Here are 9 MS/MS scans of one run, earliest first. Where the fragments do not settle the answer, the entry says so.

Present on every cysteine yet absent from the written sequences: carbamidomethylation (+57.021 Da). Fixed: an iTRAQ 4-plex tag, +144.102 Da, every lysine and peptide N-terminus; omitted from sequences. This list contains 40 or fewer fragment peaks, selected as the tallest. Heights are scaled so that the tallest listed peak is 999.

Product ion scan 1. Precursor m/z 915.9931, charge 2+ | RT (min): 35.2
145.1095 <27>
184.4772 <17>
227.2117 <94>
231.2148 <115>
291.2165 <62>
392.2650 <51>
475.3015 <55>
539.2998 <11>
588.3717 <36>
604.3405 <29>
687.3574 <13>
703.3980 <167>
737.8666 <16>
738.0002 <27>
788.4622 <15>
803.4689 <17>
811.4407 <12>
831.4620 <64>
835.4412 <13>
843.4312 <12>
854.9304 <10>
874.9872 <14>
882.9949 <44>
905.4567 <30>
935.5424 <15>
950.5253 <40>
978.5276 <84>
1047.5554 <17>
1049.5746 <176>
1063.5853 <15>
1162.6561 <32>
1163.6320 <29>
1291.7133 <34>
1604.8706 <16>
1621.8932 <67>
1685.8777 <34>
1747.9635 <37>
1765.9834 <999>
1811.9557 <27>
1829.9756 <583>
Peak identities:
| m/z | ion |
|---|---|
| 1049.5746 | b7 |
| 703.3980 | b4 |
| 978.5276 | b6 |
| 831.4620 | b5 |
| 291.2165 | y1 |
| 475.3015 | y3-CH4SO |
| 392.2650 | y2 |
| 588.3717 | b3 |
| 1291.7133 | b9 |
| 1162.6561 | b8 |
| 145.1095 | whole tag |
| 803.4689 | a5 |
| 935.5424 | y7-CH4SO |
| 835.4412 | y6-NH3 |
| 539.2998 | y3 |
Peptide matches:
  GNKDQFAIEM(+15.99)TK isolated at M+1 (near certain, 99%)
Mods: oxidation on M10 | Monoisotopic mass: 1828.9719 Da | Matched intensity: 27% | Order taken from the database: G1-K3

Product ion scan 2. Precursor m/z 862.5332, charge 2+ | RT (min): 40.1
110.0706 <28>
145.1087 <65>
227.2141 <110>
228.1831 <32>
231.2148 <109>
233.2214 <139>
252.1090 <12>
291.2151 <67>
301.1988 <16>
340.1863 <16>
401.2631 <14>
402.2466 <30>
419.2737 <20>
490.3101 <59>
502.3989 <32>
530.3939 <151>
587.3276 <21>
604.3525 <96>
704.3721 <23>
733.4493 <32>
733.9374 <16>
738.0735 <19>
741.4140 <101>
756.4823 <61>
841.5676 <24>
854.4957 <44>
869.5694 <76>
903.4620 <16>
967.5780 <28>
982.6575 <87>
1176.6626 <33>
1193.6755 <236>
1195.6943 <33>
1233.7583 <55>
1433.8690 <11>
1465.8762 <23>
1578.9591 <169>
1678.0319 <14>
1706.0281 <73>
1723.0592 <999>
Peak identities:
| m/z | ion |
|---|---|
| 1723.0592 | precursor |
| 1193.6755 | y9 |
| 530.3939 | b2 |
| 741.4140 | y5 |
| 604.3525 | y4 |
| 982.6575 | b6 |
| 869.5694 | b5 |
| 291.2151 | y1 |
| 145.1087 | whole tag |
| 756.4823 | b4 |
| 490.3101 | y3 |
| 1233.7583 | b8 |
| 854.4957 | y6 |
| 1176.6626 | y9-NH3 |
| 502.3989 | a2 |
| 402.2466 | y2-NH3 |
| 110.0706 | imm. H |
| 967.5780 | y7 |
| 1465.8762 | y10 |
| 704.3721 | int. PELLHN |
| 587.3276 | y4-NH3 |
| 419.2737 | y2 |
| 340.1863 | int. PEL |
| 401.2631 | y2-H2O |
| 252.1090 | int. HN |
Peptide matches:
  LKPELLHNAQK isolated at M+1 (near certain, 99%)
Mods: only the fixed ones | Monoisotopic mass: 1722.0518 Da | Matched intensity: 75% | Order taken from the database: P3-E4

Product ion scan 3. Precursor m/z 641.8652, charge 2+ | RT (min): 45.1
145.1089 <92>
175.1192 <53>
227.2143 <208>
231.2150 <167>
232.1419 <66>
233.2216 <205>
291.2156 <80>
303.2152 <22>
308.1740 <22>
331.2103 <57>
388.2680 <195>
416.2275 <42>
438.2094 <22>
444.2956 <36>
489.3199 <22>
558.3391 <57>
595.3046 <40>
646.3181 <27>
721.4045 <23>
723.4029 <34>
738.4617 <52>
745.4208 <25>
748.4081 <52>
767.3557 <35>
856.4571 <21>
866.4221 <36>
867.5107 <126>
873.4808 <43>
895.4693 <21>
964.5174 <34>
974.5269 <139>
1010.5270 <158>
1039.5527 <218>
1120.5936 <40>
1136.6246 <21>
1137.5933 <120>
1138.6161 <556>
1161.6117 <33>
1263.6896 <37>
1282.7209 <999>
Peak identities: no ion series assigned
Peptide matches: not identified

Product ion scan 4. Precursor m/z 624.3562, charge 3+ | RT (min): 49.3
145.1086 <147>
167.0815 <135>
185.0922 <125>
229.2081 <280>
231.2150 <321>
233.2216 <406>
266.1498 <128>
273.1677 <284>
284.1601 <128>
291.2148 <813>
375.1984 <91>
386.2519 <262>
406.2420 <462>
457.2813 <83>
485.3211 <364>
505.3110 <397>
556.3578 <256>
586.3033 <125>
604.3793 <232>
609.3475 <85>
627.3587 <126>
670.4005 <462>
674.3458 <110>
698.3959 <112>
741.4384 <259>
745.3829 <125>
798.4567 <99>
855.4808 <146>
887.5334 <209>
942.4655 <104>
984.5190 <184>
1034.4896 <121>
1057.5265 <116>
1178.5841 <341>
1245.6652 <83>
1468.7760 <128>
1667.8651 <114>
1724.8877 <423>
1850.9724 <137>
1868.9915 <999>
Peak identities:
| m/z | ion |
|---|---|
| 291.2148 | y1 |
| 406.2420 | y2 |
| 670.4005 | b5 |
| 505.3110 | y3 |
| 485.3211 | b3 |
| 273.1677 | b1 |
| 386.2519 | b2 |
| 741.4384 | b6 |
| 556.3578 | b4 |
| 604.3793 | y4 |
| 887.5334 | y7 |
| 984.5190 | b9 |
| 145.1086 | whole tag |
| 855.4808 | b8 |
| 167.0815 | int. PS-H2O |
| 1468.7760 | y14-NH3 |
| 284.1601 | int. PSV |
| 266.1498 | int. PSV-H2O |
| 185.0922 | int. PS |
| 798.4567 | b7 |
Peptide matches:
  QIVANAGGEPSVVVN(+0.98)K (near certain, 99%)
Mods: deamidation on N15 | Monoisotopic mass: 1870.0404 Da | Matched intensity: 55% | Order taken from the database: P10-V12

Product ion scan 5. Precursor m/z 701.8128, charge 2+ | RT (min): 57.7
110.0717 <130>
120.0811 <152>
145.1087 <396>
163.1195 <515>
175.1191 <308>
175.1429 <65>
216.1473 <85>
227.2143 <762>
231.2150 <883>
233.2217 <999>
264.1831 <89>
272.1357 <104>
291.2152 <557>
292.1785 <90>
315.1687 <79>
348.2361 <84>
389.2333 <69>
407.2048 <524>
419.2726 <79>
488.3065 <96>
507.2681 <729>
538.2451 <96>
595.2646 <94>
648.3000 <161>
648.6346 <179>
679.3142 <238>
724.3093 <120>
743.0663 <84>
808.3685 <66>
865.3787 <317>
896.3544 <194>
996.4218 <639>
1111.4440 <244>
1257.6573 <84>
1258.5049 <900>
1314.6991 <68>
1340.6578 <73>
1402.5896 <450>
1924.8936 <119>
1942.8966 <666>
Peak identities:
| m/z | ion |
|---|---|
| 507.2681 | y4 |
| 996.4218 | y9 |
| 407.2048 | b2 |
| 145.1087 | whole tag |
| 865.3787 | y8 |
| 175.1191 | y1 |
| 1111.4440 | y10 |
| 679.3142 | y6 |
| 896.3544 | b7 |
| 120.0811 | imm. F |
| 724.3093 | b5 |
| 272.1357 | y2-NH3 |
| 538.2451 | b3 |
| 595.2646 | b4 |
| 292.1785 | b1 |
| 264.1831 | a1 |
Peptide matches:
  FN(+0.98)MGEGDFANR (near certain, 99%)
Mods: deamidation on N2 | Monoisotopic mass: 1401.6105 Da | Matched intensity: 37% | Order taken from the database: G6-D7, F8-N10

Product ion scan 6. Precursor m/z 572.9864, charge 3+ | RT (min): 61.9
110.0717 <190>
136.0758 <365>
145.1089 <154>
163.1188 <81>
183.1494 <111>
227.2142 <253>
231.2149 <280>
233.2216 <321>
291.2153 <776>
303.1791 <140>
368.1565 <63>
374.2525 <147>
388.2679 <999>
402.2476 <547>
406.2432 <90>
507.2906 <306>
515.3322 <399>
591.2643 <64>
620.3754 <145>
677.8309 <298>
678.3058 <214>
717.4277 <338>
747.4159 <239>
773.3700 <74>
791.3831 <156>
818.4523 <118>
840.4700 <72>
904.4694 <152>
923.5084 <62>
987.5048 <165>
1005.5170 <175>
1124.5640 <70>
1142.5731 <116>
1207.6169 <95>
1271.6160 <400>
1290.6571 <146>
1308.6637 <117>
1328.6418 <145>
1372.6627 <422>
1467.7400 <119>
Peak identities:
| m/z | ion |
|---|---|
| 291.2153 | y1 |
| 402.2476 | b3 |
| 515.3322 | b4 |
| 136.0758 | imm. Y |
| 717.4277 | y5 |
| 507.2906 | y3 |
| 747.4159 | b6-H2O |
| 145.1089 | whole tag |
| 374.2525 | a3 |
| 620.3754 | y4 |
| 303.1791 | b2 |
| 818.4523 | b7-H2O |
| 406.2432 | y2 |
Peptide matches:
  SAVIYSAYPLTDK isolated at M+1 (near certain, 99%)
Mods: only the fixed ones | Monoisotopic mass: 1714.9385 Da | Matched intensity: 41% | Order taken from the database: S1-A2, Y5-Y8

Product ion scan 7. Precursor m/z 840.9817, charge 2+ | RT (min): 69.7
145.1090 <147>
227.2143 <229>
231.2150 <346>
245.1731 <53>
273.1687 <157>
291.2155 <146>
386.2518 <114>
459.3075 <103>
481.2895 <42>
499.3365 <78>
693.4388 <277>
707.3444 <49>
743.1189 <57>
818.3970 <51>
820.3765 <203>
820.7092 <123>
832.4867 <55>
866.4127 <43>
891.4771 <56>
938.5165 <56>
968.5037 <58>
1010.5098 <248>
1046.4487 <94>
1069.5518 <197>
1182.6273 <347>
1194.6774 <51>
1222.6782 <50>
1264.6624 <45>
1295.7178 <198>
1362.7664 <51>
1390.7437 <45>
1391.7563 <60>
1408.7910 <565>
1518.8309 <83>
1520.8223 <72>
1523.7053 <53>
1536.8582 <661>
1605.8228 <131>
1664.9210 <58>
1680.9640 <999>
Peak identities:
| m/z | ion |
|---|---|
| 1680.9640 | precursor |
| 1408.7910 | y11 |
| 1182.6273 | y9 |
| 1010.5098 | b7 |
| 1295.7178 | y10 |
| 1069.5518 | y8 |
| 273.1687 | b1 |
| 145.1090 | whole tag |
| 291.2155 | y1 |
| 386.2518 | b2 |
| 459.3075 | y3 |
| 499.3365 | b3 |
| 1391.7563 | y11-NH3 |
| 968.5037 | y7 |
| 245.1731 | a1 |
| 1362.7664 | a11 |
| 1222.6782 | b9 |
| 1390.7437 | b11 |
Peptide matches:
  QLILTCDVLPAK with a sodium ion in place of a proton (+21.982 Da); the site is not settled (very likely, 90%)

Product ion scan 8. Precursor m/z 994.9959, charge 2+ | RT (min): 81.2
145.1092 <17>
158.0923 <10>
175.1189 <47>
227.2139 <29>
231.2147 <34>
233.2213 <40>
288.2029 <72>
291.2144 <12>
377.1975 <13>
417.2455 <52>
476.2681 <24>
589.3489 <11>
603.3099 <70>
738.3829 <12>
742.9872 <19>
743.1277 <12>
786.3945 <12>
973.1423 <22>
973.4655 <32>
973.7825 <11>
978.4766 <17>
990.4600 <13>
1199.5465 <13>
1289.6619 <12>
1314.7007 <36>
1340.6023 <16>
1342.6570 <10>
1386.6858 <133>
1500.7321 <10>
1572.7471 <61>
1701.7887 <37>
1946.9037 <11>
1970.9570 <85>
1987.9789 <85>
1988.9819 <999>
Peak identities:
| m/z | ion |
|---|---|
| 1988.9819 | precursor |
| 1386.6858 | b12 |
| 288.2029 | y2 |
| 603.3099 | y5 |
| 1572.7471 | b14 |
| 417.2455 | y3 |
| 175.1189 | y1 |
| 1701.7887 | b15 |
| 476.2681 | b3 |
| 145.1092 | whole tag |
| 377.1975 | b2 |
| 589.3489 | b4 |
| 158.0923 | y1-NH3 |
Peptide matches:
  MTVLFTGVNAADADEIR with a sodium ion in place of a proton (+21.982 Da); the site is not settled (toss-up, 40%)
  anything else (toss-up, 60%)

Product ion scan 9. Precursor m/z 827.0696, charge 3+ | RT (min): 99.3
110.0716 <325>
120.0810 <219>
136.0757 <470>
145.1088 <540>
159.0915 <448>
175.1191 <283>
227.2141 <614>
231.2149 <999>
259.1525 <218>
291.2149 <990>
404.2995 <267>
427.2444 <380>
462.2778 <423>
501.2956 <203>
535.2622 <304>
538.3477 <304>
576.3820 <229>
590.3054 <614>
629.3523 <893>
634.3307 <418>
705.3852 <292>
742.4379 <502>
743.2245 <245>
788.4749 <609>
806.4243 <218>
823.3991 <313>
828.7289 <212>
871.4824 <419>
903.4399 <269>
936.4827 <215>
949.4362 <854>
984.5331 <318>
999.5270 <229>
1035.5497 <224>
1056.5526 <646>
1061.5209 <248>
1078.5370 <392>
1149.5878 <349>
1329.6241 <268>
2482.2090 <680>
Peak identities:
| m/z | ion |
|---|---|
| 949.4362 | b8 |
| 145.1088 | whole tag |
| 159.0915 | imm. W |
| 634.3307 | b5 |
| 110.0716 | imm. H |
| 984.5331 | y8 |
| 823.3991 | y13(2+) |
| 535.2622 | b4 |
| 538.3477 | y4 |
| 175.1191 | y1 |
| 120.0810 | imm. F |
Peptide matches:
  ADFGVEADIWSCPSFN(+0.98)LLHR (likely, 70%)
  anything else (long shot, 30%)

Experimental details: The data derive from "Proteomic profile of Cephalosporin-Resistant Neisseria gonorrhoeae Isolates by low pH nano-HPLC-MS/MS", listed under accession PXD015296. Sampled organism(s): Neisseria gonorrhoeae. Cells grown 20 h on GC agar, lysed in urea/SDS with sonication, reduced, alkylated, acetone-precipitated, trypsin-digested, iTRAQ 4plex labelled and pooled; high-pH RP fractionation into 12 fractions; nano-LC C18 on Q Exactive. The sample: material: cells; medium: GC agar; time: 20 h growth; extract: whole-cell lysate, tryptic peptides; itraq channels: reference strain ATCC 49226 (114) and three cephalosporin-resistant clinical isolates (115, 116, 117). For digestion, trypsin was used. The mass spectrometer was Q Exactive.